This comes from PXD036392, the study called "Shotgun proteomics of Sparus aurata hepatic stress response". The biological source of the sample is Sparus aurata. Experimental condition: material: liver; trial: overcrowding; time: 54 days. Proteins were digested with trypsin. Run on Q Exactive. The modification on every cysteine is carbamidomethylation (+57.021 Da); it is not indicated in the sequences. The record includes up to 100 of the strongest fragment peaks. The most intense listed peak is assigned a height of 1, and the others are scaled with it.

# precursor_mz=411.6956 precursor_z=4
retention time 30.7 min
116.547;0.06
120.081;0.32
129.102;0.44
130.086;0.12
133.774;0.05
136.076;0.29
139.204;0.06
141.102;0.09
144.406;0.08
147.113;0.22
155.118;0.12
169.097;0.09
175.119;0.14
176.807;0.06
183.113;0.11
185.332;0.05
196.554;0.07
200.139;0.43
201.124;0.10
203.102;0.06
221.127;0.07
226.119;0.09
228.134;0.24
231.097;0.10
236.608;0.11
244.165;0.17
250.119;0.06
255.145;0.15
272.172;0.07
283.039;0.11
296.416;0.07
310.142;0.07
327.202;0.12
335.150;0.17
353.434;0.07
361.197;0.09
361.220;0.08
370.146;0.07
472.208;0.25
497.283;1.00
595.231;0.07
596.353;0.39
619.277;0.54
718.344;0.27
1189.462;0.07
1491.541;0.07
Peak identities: 619.28 is y4, 120.08 is Imm-F, 718.34 is y5, 472.21 is y3, 335.15 is y2, 175.12 is y1, 327.20 is int. NIV, 236.61 is y3++, 141.10 is a2, 169.10 is b2, 226.12 is b3, 310.14 is y4++
Top candidate: APGKDDDNIVFHCR
Confidence: confident, 99%
Could also be: none
Precursor mass error: +0.7 ppm
Share of listed intensity explained: 30%
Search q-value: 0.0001
Protein's organism: Sparus aurata
Order not shown by the fragments: A1-P2, K4-I9